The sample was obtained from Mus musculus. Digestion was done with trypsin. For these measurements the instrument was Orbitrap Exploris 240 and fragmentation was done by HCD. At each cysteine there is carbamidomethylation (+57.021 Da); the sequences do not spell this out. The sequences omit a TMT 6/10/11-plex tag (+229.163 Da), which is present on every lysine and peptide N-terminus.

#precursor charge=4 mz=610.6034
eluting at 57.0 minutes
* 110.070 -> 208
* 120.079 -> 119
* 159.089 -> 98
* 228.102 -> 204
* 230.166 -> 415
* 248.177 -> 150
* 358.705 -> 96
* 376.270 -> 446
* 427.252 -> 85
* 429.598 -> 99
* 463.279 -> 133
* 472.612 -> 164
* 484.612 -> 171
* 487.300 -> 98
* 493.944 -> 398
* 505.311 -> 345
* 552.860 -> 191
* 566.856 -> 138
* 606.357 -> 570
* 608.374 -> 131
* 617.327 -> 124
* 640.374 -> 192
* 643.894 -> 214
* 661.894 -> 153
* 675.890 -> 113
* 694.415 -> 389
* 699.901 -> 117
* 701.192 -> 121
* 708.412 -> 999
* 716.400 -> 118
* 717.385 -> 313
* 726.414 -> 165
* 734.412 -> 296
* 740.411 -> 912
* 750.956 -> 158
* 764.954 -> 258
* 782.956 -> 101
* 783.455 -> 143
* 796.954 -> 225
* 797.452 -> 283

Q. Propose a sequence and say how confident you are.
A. RKEFIM[Oxidation]AELIQTEK, probability 0.99

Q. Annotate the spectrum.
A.
376.270	y1
505.311	y2
606.357	y3
734.412	y4
566.856	b5(2+)
640.374	b6(2+)
427.252	b6(3+)
675.890	b7(2+)
740.411	b8(2+)
493.944	b8(3+)
796.954	b9(2+)
487.300	y2-H2O
716.400	y4-H2O
717.385	y4-NH3
358.705	y4-H2O(2+)
120.079	Imm-F
230.166	tag ion
797.452	b9(2+) M+1

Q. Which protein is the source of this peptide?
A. Triple functional domain protein (Trio, Q0KL02), residues 1292 to 1305.